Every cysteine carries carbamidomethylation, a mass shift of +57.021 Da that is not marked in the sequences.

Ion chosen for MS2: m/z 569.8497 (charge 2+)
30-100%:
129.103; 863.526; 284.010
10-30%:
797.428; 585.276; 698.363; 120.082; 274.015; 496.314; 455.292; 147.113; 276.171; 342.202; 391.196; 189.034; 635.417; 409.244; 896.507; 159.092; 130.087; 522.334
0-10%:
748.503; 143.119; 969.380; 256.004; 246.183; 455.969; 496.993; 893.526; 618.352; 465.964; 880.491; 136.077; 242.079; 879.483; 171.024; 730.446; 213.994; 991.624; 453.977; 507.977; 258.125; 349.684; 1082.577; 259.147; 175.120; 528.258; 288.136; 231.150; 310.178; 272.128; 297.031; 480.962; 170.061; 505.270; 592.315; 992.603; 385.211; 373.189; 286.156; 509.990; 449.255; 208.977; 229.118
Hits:
1. FKDIILYVK (99%)
Molecular formula: C57H91N11O13; Mass error: +4.4 ppm; Matched intensity: 53%; Backbone bonds with an ion: 8 of 8; Protein: eIF5-mimic protein 2 (BZW1, Q7L1Q6); Residues: 271-279; Precursor neutral mass: 1137.685 Da; Stretches of unproven order: none
Identified fragments:
120.082: F immonium
129.103: y1-H2O
130.087: y1-NH3
136.077: Y immonium
147.113: y1
246.183: y2
259.147: b2-NH3
276.171: b2
342.202: int(DII)
373.189: b3-H2O
391.196: b3
409.244: y3
496.314: y8 2+
522.334: y4
635.417: y5
730.446: b6
748.503: y6
863.526: y7
893.526: b7
991.624: y8

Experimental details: Origin (species): Homo sapiens. Fragmented by HCD.